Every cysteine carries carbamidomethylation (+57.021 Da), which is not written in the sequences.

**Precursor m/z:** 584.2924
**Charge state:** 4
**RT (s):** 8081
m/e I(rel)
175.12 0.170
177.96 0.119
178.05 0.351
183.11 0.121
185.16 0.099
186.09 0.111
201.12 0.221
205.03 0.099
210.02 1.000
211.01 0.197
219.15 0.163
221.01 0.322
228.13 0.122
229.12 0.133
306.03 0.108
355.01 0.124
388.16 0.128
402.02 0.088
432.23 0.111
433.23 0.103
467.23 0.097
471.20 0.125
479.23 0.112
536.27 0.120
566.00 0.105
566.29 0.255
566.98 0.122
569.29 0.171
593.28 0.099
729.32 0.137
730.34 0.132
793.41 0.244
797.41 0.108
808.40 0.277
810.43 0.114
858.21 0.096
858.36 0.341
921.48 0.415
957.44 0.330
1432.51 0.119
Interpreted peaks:
175.12,y1+ +R
432.23,y3+ +WA
569.29,y4+ +H
729.32,y5+ +C
858.36,y6+ +E
957.44,y7+ +V
593.28,y9++ +DI
228.13,b2+ +LN
Sequence: LNELHLGQMLDIVECHWAR
Probability: 90%
Modifications: only the fixed ones
Molecular formula: C102H160N30O29S2
Theoretical neutral mass: 2333.1409 Da
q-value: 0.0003
Observed mass: 2333.140 Da

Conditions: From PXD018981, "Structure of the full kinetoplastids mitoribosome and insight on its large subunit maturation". Organisms in this study: Leishmania tarentolae and Trypanosoma cruzi cruzi. Digestion: trypsin. Acquisition instrument: Q Exactive.